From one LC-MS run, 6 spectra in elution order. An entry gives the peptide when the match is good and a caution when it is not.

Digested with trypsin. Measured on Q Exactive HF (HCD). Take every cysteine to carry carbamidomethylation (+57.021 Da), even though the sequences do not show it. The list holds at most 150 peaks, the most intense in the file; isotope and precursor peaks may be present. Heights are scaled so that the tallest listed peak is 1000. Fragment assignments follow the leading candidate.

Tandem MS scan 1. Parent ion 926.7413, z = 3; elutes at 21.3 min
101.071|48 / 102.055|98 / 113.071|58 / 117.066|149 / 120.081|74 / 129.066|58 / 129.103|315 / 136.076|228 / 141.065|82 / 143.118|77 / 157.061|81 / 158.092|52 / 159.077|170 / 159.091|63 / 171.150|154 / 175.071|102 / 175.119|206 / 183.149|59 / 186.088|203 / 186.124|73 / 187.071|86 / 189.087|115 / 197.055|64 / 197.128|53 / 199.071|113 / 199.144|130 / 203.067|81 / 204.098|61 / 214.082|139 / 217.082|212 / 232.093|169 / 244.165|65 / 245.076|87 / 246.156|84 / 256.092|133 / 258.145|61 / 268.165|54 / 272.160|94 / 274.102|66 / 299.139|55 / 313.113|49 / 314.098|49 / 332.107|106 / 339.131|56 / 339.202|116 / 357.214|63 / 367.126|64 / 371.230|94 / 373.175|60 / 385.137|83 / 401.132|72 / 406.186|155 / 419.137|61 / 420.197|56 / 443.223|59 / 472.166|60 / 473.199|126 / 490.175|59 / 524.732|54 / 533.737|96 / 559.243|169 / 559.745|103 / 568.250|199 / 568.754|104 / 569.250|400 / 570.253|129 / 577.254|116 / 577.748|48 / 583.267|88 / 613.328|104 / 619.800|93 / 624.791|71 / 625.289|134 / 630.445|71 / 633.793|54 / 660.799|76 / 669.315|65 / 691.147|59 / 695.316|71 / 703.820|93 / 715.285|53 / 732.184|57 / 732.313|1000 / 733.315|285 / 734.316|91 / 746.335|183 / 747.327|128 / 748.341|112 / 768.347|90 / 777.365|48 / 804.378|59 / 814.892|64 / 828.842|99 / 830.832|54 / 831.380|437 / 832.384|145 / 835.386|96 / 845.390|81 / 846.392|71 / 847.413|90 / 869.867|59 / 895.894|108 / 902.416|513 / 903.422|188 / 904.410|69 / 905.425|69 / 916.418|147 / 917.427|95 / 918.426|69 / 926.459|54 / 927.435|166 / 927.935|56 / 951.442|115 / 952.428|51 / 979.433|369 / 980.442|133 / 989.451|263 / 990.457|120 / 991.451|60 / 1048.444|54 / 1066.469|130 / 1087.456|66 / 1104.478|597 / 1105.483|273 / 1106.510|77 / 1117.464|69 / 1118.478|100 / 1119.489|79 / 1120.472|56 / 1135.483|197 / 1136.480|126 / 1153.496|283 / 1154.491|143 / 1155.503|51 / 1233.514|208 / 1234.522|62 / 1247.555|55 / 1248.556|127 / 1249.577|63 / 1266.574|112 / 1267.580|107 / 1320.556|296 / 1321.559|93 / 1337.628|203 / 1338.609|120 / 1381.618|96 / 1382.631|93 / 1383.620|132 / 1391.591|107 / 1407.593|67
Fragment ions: y1 +R (175.119); y2 +A (246.156); y3 +C (406.186); y4 +Y (569.250); y5 +Y (732.313); y6 +V (831.380); y7 +A (902.416); y8 +S (989.451); y9 +D (1104.478); y10 +E (1233.514); y11 +S (1320.556); b2 +TS (189.087); y1-17 (158.092); y5-17 (715.285); y9-17 (1087.456); internal-DSA-18 (256.092); internal-SAV (258.145); internal-DSA (274.102); internal-SED-18 (314.098); internal-SED (332.107); internal-DSAV (373.175); imm(Q) (101.071); imm(E) (102.055); imm(Y) (136.076); y4+i (570.253); y5+i (733.315); y5+2i (734.316); y6+i (832.384); y7+i (903.422); y8+i (990.457); y9+i (1105.483); y10+i (1234.522); y11+i (1321.559)
Leading candidate: TSSSTAYMQLSSLTSEDSAVYYCAR
Estimated confidence: firm, 99%
Modifications: only the fixed ones
Order not fixed by the main ion series: T1-S2, S3-T14

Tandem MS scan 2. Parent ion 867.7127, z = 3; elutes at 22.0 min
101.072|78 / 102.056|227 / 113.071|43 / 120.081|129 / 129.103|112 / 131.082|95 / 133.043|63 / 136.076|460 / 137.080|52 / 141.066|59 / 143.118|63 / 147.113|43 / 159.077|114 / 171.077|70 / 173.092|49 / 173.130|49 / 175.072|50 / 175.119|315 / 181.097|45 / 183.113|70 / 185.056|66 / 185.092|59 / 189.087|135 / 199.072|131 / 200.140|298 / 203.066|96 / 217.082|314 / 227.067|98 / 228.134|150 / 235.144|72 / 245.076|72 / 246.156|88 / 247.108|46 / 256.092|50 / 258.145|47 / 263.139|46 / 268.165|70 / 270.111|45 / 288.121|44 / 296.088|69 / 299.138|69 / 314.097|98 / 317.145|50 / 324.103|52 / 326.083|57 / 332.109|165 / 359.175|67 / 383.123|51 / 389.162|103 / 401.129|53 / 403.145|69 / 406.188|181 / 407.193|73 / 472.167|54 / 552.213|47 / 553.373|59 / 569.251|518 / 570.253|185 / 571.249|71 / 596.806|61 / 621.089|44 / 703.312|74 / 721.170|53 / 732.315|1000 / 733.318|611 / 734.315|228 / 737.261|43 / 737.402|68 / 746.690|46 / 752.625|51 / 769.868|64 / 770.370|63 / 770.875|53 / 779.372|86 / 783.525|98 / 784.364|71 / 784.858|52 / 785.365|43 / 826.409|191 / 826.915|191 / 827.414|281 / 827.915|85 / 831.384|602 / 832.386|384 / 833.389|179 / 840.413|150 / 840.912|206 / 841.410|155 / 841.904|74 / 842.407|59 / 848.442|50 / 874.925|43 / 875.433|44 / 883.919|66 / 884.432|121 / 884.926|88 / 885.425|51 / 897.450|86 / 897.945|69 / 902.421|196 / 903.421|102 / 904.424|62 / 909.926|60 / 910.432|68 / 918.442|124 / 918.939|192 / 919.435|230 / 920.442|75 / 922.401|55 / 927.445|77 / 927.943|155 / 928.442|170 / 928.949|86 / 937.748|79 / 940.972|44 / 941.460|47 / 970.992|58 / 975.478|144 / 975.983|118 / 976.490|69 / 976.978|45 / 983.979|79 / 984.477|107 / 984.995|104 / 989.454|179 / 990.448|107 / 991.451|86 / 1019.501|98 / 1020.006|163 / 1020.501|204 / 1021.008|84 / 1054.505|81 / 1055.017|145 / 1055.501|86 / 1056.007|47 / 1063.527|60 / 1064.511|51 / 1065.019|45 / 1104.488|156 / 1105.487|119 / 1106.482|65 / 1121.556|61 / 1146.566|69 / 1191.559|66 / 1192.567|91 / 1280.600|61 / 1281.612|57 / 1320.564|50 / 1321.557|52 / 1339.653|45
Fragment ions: y1 +R (175.119); y2 +A (246.156); y3 +C (406.188); y4 +Y (569.251); y5 +Y (732.315); y6 +V (831.384); y7 +A (902.421); y8 +S (989.454); y9 +D (1104.488); y11 +SE (1320.564); b2 +SS (175.072); y3-17 (389.162); internal-SAV (258.145); internal-SED-18 (314.097); internal-SED (332.109); internal-EDSA (403.145); imm(Q) (101.072); imm(E) (102.056); imm(C(cam)) (133.043); imm(Y) (136.076); imm(Y)+i (137.080); y3+i (407.193); y4+i (570.253); y5+i (733.318); y5+2i (734.315); y6+i (832.386); y6+2i (833.389); y7+i (903.421); y7+2i (904.424); y9+i (1105.487); y9+2i (1106.482); y11+i (1321.557)
Leading candidate: SSSTASMQLSSLTSEDSAVYYCAR
Estimated confidence: good, 90%
Modifications: only the fixed ones
Order not fixed by the main ion series: S3-T13, S14-E15

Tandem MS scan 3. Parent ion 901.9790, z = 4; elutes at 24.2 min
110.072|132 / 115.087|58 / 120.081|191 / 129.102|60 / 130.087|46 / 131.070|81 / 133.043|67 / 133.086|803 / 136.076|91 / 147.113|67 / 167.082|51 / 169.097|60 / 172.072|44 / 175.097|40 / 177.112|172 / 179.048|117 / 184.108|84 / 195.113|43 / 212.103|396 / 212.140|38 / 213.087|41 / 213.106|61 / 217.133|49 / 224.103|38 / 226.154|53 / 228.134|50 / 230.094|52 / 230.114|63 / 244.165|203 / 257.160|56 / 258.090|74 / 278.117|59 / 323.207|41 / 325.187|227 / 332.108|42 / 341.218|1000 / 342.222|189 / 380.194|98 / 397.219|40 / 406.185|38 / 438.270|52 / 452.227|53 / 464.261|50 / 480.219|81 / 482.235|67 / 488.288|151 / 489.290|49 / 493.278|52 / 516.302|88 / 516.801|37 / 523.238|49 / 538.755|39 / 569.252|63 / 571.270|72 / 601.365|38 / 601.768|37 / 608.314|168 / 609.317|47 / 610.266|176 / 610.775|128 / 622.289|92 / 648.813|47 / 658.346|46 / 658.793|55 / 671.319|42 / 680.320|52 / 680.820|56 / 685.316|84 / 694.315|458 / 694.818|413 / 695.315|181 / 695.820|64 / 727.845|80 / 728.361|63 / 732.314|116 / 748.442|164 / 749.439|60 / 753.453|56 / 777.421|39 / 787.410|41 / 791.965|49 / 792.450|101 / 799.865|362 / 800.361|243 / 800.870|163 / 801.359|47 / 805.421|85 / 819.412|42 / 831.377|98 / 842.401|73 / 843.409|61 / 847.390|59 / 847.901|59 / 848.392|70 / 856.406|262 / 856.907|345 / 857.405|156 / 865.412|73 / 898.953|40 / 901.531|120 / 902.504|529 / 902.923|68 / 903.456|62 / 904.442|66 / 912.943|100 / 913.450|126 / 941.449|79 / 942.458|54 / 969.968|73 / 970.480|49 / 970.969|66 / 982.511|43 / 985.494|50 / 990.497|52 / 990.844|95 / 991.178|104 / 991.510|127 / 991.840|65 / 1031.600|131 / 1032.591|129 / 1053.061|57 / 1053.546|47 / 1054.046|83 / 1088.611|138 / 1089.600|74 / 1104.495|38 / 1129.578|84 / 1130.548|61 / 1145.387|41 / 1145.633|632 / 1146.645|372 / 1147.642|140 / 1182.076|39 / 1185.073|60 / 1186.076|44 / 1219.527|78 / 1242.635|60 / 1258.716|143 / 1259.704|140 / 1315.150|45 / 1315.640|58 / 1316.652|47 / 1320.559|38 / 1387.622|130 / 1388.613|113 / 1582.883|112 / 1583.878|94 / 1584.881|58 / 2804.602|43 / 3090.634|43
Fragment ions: y1 +K (147.113); y2 +P (244.165); y3 +P (341.218); y4 +F (488.288); y5 +I (601.365); y6 +F (748.442); y9 +PSV (1031.600); y9(2+) (516.302); y10 +G (1088.611); y11 +G (1145.633); y12 +L (1258.716); y15(2+) +PDL (792.450); y27(3+) (985.494); y1-18 (129.102); y1-17 (130.087); y2-18 (226.154); y3-18 (323.207); internal-GGP (212.103); internal-LGG (228.134); internal-LGGP (325.187); imm(H) (110.072); imm(F) (120.081); imm(C(cam)) (133.043); internal-GGP+i (213.106); y3+i (342.222); y4+i (489.290); y9(2+)+i (516.801); y6+i (749.439); y11+i (1146.645); y11+2i (1147.642)
Leading candidate: PITQNPCPPHQRVPPCAAPDLLGGPSVFIFPPK
Estimated confidence: good, 90%
Modifications: only the fixed ones
Order not fixed by the main ion series: P1-P6, C7-A18, P19-L21, P25-V27

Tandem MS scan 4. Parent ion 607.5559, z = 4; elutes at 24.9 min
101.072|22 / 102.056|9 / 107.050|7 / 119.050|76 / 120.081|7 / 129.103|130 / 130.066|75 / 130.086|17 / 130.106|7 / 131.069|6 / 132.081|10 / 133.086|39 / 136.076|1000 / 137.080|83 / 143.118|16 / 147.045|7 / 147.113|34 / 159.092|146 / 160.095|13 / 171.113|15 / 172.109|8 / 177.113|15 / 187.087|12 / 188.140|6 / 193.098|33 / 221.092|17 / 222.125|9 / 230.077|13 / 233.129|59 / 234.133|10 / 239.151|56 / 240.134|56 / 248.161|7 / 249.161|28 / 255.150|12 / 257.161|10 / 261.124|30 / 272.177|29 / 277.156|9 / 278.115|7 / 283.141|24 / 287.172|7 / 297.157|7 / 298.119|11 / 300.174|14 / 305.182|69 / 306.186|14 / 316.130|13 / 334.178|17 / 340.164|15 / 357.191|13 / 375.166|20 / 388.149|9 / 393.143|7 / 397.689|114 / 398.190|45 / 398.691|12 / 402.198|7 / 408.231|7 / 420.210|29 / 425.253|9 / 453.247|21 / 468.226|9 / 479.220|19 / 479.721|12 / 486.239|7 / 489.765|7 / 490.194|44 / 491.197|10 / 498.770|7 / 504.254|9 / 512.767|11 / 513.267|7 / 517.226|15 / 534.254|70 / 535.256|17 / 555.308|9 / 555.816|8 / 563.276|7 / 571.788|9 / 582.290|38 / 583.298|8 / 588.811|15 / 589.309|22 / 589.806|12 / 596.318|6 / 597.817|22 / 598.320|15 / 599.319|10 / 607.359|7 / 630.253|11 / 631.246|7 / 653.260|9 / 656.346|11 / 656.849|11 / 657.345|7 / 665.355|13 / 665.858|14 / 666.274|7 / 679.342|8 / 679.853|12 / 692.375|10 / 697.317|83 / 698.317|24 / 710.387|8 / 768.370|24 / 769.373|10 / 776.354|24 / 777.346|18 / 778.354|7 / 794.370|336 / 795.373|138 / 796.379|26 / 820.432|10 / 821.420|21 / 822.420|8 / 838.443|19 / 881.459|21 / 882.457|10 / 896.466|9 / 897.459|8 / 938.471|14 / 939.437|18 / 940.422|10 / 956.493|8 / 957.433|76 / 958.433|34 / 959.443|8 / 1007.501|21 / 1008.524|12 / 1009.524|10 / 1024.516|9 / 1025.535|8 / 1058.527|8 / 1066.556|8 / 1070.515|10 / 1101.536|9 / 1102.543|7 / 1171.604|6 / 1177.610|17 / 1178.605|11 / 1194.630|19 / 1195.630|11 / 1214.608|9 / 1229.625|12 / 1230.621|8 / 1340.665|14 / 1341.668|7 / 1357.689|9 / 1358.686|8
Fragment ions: y1 +K (147.113); y2 +T (248.161); y3 +G (305.182); y4 +D (420.210); y5 +N (534.254); y6 +Y (697.317); y7 +P (794.370); y7(2+) (397.689); y8 +Y (957.433); y8(2+) (479.220); y9 +I (1070.515); b2 +QK (257.161); b6 (596.318); b8 +LE (838.443); b9 +W (1024.516); b9(2+) (512.767); b11 +IG (1194.630); b11(2+) (597.817); b12 +Y (1357.689); y1-18 (129.103); y1-17 (130.086); y3-18 (287.172); y4-18 (402.198); y5-17 (517.226); y7-18 (776.354); y7-17 (777.346); b2-18 (239.151); b2-17 (240.134); b2-18(2+) (120.081); b7-17 (692.375); b8-18 (820.432); b8-17 (821.420); b9-17 (1007.501); b9-17(2+) (504.254); b11-17 (1177.610); b11-18(2+) (588.811); b11-17(2+) (589.309); b12-17 (1340.665); b16-18(2+) (938.471); a1 (101.072); internal-GL-28 (143.118); internal-GL (171.113); internal-GY-28 (193.098); internal-GY (221.092); internal-ND (230.077); internal-YP-28 (233.129); internal-YI-28 (249.161); internal-YP (261.124); internal-WI-28 (272.177); internal-YI (277.156); internal-YN (278.115); internal-PGQ (283.141); internal-EW-18 (298.119); internal-WI (300.174); internal-EW (316.130); internal-IGY (334.178); internal-PGQG (340.164); internal-WIG (357.191); internal-PYN (375.166); internal-NDGT (388.149); internal-YND (393.143); internal-PGQGL (453.247); internal-GLEW (486.239); internal-PYND (490.194); internal-PGQGLE (582.290); imm(E) (102.056); imm(Y) (136.076); imm(W) (159.092); y1-18+i (130.106); imm(Y)+i (137.080); imm(W)+i (160.095); internal-YP-28+i (234.133); y3+i (306.186); y7(2+)+i (398.190); y7(2+)+2i (398.691); y8(2+)+i (479.721); internal-PYND+i (491.197); b9(2+)+i (513.267); y5+i (535.256); internal-PGQGLE+i (583.298); b11-17(2+)+i (589.806); b11(2+)+i (598.320); y6+i (698.317); y7-17+i (778.354); y7+i (795.373); y7+2i (796.379); b8-17+i (822.420); y8+i (958.433); y8+2i (959.443); b11-17+i (1178.605); b11+i (1195.630); b12-17+i (1341.668); b12+i (1358.686)
Leading candidate: QKPGQGLEWIGYIYPYNDGTK
Estimated confidence: fair, 75%

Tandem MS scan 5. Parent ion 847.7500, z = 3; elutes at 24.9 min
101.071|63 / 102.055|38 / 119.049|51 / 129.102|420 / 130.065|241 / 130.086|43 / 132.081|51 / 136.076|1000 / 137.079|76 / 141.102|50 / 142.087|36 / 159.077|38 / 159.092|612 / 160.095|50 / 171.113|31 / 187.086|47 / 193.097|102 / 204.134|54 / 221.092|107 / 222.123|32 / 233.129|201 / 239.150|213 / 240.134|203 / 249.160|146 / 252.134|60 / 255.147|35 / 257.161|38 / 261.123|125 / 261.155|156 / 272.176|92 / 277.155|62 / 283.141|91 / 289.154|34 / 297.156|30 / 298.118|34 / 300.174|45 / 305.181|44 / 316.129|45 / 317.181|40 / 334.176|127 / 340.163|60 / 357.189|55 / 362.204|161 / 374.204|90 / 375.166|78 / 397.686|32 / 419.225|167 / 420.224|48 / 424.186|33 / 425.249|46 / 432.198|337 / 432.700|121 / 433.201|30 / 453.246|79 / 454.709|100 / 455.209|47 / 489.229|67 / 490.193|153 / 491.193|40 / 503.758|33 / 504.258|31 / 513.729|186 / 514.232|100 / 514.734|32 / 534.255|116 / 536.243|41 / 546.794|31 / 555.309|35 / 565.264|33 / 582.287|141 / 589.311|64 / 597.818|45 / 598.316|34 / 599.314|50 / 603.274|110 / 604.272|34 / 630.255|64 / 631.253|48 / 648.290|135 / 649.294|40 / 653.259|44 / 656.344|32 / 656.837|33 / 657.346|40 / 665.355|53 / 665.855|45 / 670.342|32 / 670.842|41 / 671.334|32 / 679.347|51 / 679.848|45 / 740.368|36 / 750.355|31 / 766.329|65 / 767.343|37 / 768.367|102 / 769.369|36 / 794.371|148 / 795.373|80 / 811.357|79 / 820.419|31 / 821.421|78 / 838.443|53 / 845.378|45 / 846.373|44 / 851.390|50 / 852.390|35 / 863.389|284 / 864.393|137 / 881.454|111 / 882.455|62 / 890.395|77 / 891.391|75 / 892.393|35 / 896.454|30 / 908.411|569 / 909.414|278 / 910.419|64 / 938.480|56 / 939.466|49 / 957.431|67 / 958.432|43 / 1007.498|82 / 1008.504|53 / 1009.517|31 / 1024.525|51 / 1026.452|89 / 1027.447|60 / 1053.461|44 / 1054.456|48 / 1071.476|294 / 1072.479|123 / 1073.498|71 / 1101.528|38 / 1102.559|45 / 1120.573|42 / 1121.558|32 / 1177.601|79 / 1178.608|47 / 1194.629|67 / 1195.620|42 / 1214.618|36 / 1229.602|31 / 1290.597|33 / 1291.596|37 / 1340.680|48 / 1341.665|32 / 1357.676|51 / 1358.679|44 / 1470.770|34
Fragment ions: y8 (957.431); y9 +N (1071.476); y9(2+) (536.243); b2 +QK (257.161); b8 (838.443); b9 +W (1024.525); b11 +IG (1194.629); b11(2+) (597.818); b12(2+) +Y (679.347); b13 +I (1470.770); y5-18 (565.264); y9-18 (1053.461); y9-17 (1054.456); y13-18(2+) (750.355); y15-17(2+) (908.411); b2-18 (239.150); b2-17 (240.134); b8-17 (821.421); b9-17 (1007.498); b9-18(2+) (503.758); b10-17 (1120.573); b11-17 (1177.601); b11-17(2+) (589.311); b12-18(2+) (670.342); b12-17(2+) (670.842); a1 (101.071); internal-PGQ (283.141); internal-IGY (334.176); internal-PGQG (340.163); internal-NPY (375.166); internal-PGQGL (453.246); internal-PYND (490.193); internal-PGQGLE (582.287); imm(E) (102.055); imm(Y) (136.076); imm(W) (159.092); imm(Y)+i (137.079); imm(W)+i (160.095); internal-PYND+i (491.193); b9-18(2+)+i (504.258); b11(2+)+i (598.316); b12(2+)+i (679.848); y8+i (958.432); b9-17+i (1008.504); y9+i (1072.479); b11-17+i (1178.608)
Leading candidate: QKPGQGLEWIGYINPYNDGTKY
Estimated confidence: good, 90%
Modifications: none
Order not fixed by the main ion series: Q1-K2, P3-E8, I10-G11, P15-Y22

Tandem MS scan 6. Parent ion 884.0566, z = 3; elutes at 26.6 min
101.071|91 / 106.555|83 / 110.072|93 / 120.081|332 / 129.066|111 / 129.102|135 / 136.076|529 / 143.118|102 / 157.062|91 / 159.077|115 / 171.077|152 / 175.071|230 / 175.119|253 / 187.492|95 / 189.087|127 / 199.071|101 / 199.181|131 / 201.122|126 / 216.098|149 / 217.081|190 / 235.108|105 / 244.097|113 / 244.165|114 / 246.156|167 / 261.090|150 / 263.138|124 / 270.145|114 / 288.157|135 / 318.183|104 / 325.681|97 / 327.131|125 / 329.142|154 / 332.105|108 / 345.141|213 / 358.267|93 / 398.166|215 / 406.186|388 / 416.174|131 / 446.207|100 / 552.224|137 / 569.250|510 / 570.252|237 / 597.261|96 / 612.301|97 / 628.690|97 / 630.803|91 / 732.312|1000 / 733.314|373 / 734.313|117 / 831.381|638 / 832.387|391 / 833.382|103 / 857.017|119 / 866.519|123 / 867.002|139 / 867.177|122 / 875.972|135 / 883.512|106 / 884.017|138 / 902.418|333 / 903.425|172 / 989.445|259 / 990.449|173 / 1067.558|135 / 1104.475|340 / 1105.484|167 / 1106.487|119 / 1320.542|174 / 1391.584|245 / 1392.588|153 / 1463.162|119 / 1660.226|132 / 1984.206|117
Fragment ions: y1 +R (175.119); y2 +A (246.156); y3 +C (406.186); y4 +Y (569.250); y5 +Y (732.312); y6 +V (831.381); y7 +A (902.418); y8 +S (989.445); y9 +D (1104.475); y11 +SE (1320.542); b2 +SS (175.071); y4-17 (552.224); b2-18 (157.062); b4-18 (345.141); b5-18 (416.174); internal-SA (159.077); internal-ST-18 (171.077); internal-ST (189.087); internal-SE-18 (199.071); internal-LS (201.122); internal-SE (217.081); internal-AY (235.108); internal-VY (263.138); internal-YY (327.131); imm(Y) (136.076); y4+i (570.252); y5+i (733.314); y5+2i (734.313); y6+i (832.387); y7+i (903.425); y8+i (990.449); y9+i (1105.484); y9+2i (1106.487)
Leading candidate: SSSTAYM[Oxidation]GLSNLTSEDSAVYYCAR at M+1
Estimated confidence: firm, 98%
Modifications: oxidation on M7
Order not fixed by the main ion series: S3-T13, S14-E15